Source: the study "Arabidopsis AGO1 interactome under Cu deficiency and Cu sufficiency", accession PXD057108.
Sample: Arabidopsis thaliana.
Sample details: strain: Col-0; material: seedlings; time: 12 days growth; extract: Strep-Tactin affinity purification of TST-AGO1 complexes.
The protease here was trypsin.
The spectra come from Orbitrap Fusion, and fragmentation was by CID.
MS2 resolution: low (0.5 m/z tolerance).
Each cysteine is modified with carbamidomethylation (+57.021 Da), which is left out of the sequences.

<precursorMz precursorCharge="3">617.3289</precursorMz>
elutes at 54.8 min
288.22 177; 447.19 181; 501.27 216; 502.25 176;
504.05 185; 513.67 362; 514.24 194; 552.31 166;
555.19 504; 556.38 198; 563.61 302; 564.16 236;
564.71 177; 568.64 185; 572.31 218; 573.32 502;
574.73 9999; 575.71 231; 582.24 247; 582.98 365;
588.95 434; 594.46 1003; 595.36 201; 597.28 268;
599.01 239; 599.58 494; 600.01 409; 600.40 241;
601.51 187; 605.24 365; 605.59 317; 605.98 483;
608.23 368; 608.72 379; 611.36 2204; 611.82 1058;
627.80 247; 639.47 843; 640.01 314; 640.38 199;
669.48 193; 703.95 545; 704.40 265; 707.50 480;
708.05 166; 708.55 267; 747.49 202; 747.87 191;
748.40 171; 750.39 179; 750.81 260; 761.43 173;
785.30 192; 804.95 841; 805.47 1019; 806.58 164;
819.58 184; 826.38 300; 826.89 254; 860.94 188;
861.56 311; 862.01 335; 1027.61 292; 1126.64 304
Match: QLSDELRSDVIFNVSK (prob. 0.99)
Elemental formula: C80H132N22O28 | Monoisotopic mass: 1848.9581 Da | Precursor error: +3.6 ppm | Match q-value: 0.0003 | Source protein: 1-deoxy-D-xylulose-5-phosphate synthase, chloroplastic (DXS, Q38854) | Position in protein: 96-111 | Taxon: Arabidopsis thaliana | Order not fixed by the main ion series: S3-D4, R7-V10, F12-K16
Assignments:
b10++: 572.31
b5: 573.32
y15+++: 574.73
y10++: 582.98
y5: 594.46
y5 M+1: 595.36
parent-H2O+++: 611.36
y11++: 639.47
y12++: 703.95
y6: 707.50
y14++: 804.95
y15++: 861.56